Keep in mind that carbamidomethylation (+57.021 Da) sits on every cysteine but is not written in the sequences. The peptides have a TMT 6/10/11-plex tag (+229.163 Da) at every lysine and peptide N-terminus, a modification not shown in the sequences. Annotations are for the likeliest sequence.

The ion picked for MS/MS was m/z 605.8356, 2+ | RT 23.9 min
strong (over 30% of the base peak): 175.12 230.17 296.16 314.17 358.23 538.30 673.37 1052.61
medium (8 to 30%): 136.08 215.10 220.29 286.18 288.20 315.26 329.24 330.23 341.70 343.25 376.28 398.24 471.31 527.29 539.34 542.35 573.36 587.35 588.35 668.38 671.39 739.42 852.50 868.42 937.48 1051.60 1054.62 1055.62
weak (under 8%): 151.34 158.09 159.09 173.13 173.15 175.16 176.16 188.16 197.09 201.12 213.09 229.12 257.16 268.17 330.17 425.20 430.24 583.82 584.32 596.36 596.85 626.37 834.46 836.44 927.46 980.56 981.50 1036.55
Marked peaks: 175.12 (y(1)), 538.30 (y(4)), 868.42 (y(8)), 343.25 (b(1)), 673.37 (b(5)), 836.44 (b(6)), 937.48 (b(7)), 1036.55 (b(8)), 158.09 (y(1)-NH3), 257.16 (y(2)-NH3), 315.26 (a(1)), 136.08 (imm(Y)), 230.17 (tag ion)
Match: ISAGDYTVR
Probability correct: 99%
Mods: only the fixed ones; Formula: C50[13C]4H88N13[15N]O17; Mass error: +0.8 ppm; Cleavages seen: 5 of 8; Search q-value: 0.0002; Measured neutral mass: 1209.657 Da

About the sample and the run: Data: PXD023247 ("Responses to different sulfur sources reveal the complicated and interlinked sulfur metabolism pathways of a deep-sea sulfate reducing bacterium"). The specimen is from Oceanidesulfovibrio marinus. Sample conditions: run type: fraction series; strain: CS1; material: cells. For digestion, trypsin was used. Measured on Q Exactive Plus (HCD).